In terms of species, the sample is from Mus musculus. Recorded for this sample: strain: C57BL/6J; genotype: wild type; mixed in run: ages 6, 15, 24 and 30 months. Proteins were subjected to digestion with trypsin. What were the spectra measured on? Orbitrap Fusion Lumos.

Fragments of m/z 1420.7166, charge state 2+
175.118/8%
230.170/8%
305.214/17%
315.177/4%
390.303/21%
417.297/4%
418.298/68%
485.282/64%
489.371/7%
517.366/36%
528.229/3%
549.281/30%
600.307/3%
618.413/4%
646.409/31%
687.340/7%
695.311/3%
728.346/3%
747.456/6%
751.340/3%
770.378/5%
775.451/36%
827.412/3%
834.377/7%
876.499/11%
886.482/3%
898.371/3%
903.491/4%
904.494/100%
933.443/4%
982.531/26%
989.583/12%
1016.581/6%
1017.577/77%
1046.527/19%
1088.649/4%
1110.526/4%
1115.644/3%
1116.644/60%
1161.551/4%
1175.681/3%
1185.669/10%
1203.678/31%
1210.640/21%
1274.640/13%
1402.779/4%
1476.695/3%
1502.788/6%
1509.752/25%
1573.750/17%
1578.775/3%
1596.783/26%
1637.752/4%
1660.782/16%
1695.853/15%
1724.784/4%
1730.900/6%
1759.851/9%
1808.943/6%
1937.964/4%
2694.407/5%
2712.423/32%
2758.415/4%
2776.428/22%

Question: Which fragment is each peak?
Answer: 175.12 [y1], 305.21 [whole tag], 315.18 [y3-CH4SO], 390.30 [a1], 418.30 [b1], 485.28 [y5-CH4SO], 489.37 [a2], 517.37 [b2], 528.23 [internal PSDLD], 549.28 [y5], 600.31 [y6-CH4SO], 618.41 [a3], 646.41 [b3], 687.34 [y7-CH4SO], 747.46 [a4], 751.34 [y7], 775.45 [b4], 834.38 [y8-CH4SO], 876.50 [a5], 886.48 [b5-H2O], 898.37 [y8], 904.49 [b5], 933.44 [y9-CH4SO], 989.58 [a6], 1017.58 [b6], 1046.53 [y10-CH4SO], 1088.65 [a7], 1110.53 [y10], 1116.64 [b7], 1161.55 [y11-CH4SO], 1175.68 [a8], 1185.67 [b8-H2O], 1203.68 [b8], 1274.64 [y12-CH4SO], 1476.70 [y14-CH4SO], 1502.79 [b11], 1573.75 [y15-CH4SO], 1637.75 [y15], 1660.78 [y16-CH4SO], 1724.78 [y16], 1730.90 [b13], 1759.85 [y17-CH4SO]

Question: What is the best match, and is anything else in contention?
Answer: [TMTpro]-LVEEEIVSPSDLDLVM[Oxidation]SDGLGM[Oxidation]R (99%)

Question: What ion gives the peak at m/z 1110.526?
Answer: m/z 1110.526 corresponds to y10, i.e. the last 10 residues (LVMSDGLGMR), charge 1+.

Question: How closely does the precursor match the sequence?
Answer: The error is +1.1 ppm, given a calculated m/z of 1420.7151.